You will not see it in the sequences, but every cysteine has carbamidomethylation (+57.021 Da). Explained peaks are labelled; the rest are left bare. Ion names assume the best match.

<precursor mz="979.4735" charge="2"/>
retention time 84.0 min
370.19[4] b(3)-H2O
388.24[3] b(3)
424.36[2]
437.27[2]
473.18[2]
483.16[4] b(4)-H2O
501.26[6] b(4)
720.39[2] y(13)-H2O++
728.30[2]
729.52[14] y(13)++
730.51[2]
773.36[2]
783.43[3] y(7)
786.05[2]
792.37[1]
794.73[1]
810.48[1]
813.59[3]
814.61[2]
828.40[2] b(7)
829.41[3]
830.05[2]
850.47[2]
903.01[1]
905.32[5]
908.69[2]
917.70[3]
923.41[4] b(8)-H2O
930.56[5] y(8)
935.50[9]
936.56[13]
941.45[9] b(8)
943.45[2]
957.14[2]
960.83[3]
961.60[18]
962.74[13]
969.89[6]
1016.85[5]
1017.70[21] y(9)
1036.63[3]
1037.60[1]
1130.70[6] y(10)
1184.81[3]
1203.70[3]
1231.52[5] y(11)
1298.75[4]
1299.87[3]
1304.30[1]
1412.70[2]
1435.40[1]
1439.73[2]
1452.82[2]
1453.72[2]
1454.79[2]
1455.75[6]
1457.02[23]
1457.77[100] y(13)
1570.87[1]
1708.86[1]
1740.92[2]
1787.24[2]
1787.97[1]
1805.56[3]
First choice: EEEIPETISFEMLDAAK(+6.02)
Est. probability: 99%
PTMs: a heavy SILAC label on K17; Calculated mass: 1956.9334 Da; Backbone bonds with an ion: 7 of 16; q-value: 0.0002; Source protein: Protein FAM162A (Fam162a, Q9D6U8); Observed mass: 1956.932 Da; Residues whose order the peaks leave open: P5-E6, E11-K17

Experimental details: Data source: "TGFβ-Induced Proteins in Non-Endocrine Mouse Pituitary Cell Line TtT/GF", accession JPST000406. Organism of origin: Mus musculus. Sample details: strain: TtT/GF; material: cultured cells; silac mix: vehicle (light) and TGFβ (heavy); fraction: fraction 1. Proteolysis was carried out with trypsin. MS/MS acquired on LTQ Orbitrap. Expect fragment mass errors of up to 0.5 m/z.